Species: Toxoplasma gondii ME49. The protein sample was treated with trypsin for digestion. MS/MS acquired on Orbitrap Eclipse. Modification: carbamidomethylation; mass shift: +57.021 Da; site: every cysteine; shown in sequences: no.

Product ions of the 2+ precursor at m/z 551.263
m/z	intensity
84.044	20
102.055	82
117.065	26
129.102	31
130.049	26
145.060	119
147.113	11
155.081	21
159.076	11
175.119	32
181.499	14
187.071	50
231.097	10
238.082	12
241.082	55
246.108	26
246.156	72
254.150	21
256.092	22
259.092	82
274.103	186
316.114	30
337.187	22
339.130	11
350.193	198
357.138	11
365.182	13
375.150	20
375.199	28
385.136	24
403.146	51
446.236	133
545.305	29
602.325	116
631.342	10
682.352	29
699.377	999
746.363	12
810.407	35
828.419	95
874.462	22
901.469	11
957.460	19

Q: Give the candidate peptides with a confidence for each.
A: SGEEPGVAEAR, probability 99%

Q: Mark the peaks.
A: 84.044 immonium E-H2O, 102.055 immonium E, 117.065 a2, 145.060 b2, 155.081 int. PG, 159.076 int. GE-CO, 175.119 y1, 187.071 int. GE, 231.097 int. EE-CO, 241.082 int. EE-H2O, 246.108 a3, 246.156 y2, 254.150 int. PGV, 256.092 b3-H2O, 259.092 int. EE, 274.103 b3, 316.114 int. GEE, 350.193 y7 2+, 375.150 a4, 375.199 y3, 385.136 b4-H2O, 403.146 b4, 446.236 y4, 545.305 y5, 602.325 y6, 682.352 y7-NH3, 699.377 y7, 810.407 y8-H2O, 828.419 y8, 957.460 y9

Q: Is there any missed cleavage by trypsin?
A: Missed cleavages: none.

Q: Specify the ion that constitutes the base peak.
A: m/z 699.377 is assigned as y7, that is, the last 7 residues (PGVAEAR), charge 1+.

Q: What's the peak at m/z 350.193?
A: Peak at m/z 350.193, assigned y7 2+: the last 7 residues (PGVAEAR), charge 2+.